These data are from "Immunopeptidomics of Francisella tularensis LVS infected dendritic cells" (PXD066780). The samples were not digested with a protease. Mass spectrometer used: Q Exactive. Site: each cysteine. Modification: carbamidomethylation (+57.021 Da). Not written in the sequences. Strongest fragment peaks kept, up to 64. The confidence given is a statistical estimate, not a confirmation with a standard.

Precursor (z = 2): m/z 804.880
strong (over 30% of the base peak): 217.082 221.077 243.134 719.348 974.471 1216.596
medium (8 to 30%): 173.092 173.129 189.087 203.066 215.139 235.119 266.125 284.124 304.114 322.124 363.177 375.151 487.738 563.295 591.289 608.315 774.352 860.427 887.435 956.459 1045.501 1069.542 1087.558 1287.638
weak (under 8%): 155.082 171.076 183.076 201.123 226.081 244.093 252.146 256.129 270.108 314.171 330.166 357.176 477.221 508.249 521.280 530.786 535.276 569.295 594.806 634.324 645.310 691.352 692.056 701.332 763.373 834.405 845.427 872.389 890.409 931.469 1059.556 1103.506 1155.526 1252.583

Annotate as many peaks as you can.
221.077 y2, 322.124 y3, 890.409 y9, 1155.526 y11, 1252.583 y12, 243.134 b2, 357.176 b3, 591.289 b5, 719.348 b6, 887.435 b8, 974.471 b9, 487.738 b9++, 1087.558 b10, 1216.596 b11, 1287.638 b12, 203.066 y2-H2O, 304.114 y3-H2O, 375.151 y4-H2O, 701.332 b6-H2O, 956.459 b9-H2O, 1069.542 b10-H2O, 535.276 b10-H2O++, 215.139 a2, 563.295 a5, 691.352 a6, 1059.556 a10, 155.082 int. AT-H2O, 173.092 int. AT, 173.129 int. SL-CO, 189.087 int. TD-CO, 201.123 int. SL, 217.082 int. TD, 226.081 int. EN-H2O, 235.119 int. PH, 244.093 int. EN, 256.129 int. PAS, 266.125 int. HQ, 314.171 int. LEA, 330.166 int. SLE, 363.177 int. PHQ, 477.221 int. NPHQ, 569.295 int. PASLEA

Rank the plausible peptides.
LENPHQPASLEATDS, 0.99

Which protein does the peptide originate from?
Transient receptor potential cation channel subfamily V member 2 (Trpv2, Q9WTR1, Mus musculus), residues 225 to 239.